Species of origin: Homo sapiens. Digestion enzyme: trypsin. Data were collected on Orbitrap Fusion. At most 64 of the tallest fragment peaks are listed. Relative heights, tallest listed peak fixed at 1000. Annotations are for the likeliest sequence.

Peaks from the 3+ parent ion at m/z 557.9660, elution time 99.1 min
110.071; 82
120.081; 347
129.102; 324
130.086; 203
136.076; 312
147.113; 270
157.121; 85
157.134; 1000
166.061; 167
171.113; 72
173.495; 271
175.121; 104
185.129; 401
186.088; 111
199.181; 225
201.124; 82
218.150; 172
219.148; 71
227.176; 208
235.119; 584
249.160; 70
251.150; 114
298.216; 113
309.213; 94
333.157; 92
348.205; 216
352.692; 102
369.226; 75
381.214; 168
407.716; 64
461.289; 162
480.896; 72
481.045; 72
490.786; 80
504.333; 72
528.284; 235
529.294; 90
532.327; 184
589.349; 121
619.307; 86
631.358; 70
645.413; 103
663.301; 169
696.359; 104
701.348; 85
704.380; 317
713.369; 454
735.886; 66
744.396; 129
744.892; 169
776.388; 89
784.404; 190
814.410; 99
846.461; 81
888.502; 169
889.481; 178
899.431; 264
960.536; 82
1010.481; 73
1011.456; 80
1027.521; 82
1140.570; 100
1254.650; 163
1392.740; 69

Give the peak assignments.
110.071: immonium H
120.081: immonium F
129.102: y1-H2O
130.086: y1-NH3
136.076: immonium Y
147.113: y1
157.134: a2
185.129: b2
186.088: internal GQ
199.181: internal LI-CO
201.124: y2-NH3
218.150: y2
227.176: internal LI
235.119: internal PH
251.150: internal HL
333.157: internal GQF
348.205: internal LPH
381.214: y3
461.289: internal LPHL
504.333: a5
528.284: y4
532.327: b5
589.349: internal PHLIQ
645.413: b6
704.380: internal PHLIQD
713.369: y6
735.886: y13-NH3++
744.396: y13++
744.892: y13++ M+1
784.404: y7
888.502: b8
899.431: y8
1010.481: y9-NH3
1140.570: y10

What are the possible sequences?
ALPHLIQDAGQFYAK, confident, 99%

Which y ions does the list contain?
y1, y2, y3, y4, y6, y7, y8, y10 and y13.

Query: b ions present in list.
b2, b5, b6 and b8.

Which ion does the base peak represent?
The signal at m/z 157.134 is annotated a2: the first 2 residues (AL), charge 1+, minus CO.